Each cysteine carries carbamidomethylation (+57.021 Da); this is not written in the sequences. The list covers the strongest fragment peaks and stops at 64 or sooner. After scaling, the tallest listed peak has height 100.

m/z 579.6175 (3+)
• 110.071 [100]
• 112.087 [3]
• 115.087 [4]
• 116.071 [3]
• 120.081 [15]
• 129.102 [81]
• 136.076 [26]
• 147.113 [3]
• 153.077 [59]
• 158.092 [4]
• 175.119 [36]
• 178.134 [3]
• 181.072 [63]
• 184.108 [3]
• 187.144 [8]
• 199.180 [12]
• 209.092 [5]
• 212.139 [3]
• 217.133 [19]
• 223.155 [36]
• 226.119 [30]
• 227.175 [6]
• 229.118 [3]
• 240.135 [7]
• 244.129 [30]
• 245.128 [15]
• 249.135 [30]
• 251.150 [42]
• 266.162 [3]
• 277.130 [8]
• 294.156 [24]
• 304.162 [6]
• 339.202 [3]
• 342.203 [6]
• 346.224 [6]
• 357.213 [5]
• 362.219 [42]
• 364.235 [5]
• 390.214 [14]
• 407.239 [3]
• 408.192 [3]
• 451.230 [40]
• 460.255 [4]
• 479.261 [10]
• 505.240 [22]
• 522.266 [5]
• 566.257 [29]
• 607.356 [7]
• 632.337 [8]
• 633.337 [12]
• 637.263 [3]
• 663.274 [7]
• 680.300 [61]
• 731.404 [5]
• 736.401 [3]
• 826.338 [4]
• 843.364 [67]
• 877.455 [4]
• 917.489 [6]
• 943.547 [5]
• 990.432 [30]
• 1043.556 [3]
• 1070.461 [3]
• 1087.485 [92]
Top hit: [Carbamyl]-HLLDKPFYNDFER (confidence 99%)
Share of listed intensity explained: 69%; Cleavages seen: 12 of 12; From protein: Polyunsaturated fatty acid 5-lipoxygenase (ALOX5, P09917)
Identified fragments:
ion	m/z
y1	175.119
y2	304.162
y3	451.230
y3 2+	226.119
y4	566.257
y5	680.300
y6	843.364
y7	990.432
y8	1087.485
b1	181.072
b2	294.156
b3	407.239
b4	522.266
y1-NH3	158.092
y5-NH3	663.274
y6-NH3	826.338
y8-NH3	1070.461
b5-NH3	633.337
b7-NH3	877.455
a1	153.077
a2	266.162
internal LL-CO	199.180
internal PF-CO	217.133
internal LL	227.175
internal LD	229.118
internal DK	244.129
internal PF	245.128
internal LLD	342.203
internal LDK	357.213
internal PFY	408.192
internal PFYND	637.263
immonium H	110.071
immonium R-NH3	112.087
immonium F	120.081
immonium Y	136.076

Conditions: Sampled organism(s): Homo sapiens. Recorded for this sample: clinical group: histologically normal; time: adult; material: monocytes; extract: basic reversed-phase peptide fractionation; method: basic reversed-phase fractionation, LTQ Orbitrap Velos; fraction: 12. Enzyme used for proteolysis: trypsin. Note that fragmentation was by HCD.